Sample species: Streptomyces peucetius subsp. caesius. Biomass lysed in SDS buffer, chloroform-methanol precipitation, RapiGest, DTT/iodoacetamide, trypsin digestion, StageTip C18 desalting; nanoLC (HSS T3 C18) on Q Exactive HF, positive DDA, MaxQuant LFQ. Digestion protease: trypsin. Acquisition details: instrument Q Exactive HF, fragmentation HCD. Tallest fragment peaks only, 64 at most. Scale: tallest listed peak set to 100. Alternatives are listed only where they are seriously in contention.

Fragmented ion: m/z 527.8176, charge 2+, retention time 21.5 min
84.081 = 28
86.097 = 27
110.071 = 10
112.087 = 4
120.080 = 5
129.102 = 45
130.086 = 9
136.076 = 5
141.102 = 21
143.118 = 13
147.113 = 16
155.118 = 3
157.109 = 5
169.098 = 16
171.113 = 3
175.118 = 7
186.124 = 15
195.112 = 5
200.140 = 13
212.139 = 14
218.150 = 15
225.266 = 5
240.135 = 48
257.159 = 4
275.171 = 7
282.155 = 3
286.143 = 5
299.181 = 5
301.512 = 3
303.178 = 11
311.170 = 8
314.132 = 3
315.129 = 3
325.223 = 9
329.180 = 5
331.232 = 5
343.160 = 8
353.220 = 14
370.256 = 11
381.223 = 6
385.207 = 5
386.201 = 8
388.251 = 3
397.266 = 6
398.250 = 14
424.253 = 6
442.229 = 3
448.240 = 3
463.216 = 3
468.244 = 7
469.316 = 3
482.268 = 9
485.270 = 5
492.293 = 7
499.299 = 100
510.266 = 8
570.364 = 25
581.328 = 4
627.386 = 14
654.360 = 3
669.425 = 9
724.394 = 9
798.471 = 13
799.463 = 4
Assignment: AK(cam)EVPAAIAK
Reliability: 0.55
Other candidates: (cam)-AKEVPAAIAK [0.20]
The fragments leave the site open.
Neutral mass: 1053.621 Da
Peaks accounted for under the best match:
- 147.11: y1
- 218.15: y2
- 331.23: y3
- 570.36: y6
- 669.43: y7
- 798.47: y8
- 492.29: y9^2
- 257.16: b2
- 386.20: b3
- 485.27: b4
- 724.39: b7
- 129.10: y1-H2O
- 130.09: y1-NH3
- 200.14: y2-H2O
- 240.14: b2-NH3
- 468.24: b4-NH3
- 424.25: internal PAAIA
- 84.08: imm. K-NH3
- 86.10: imm. L/I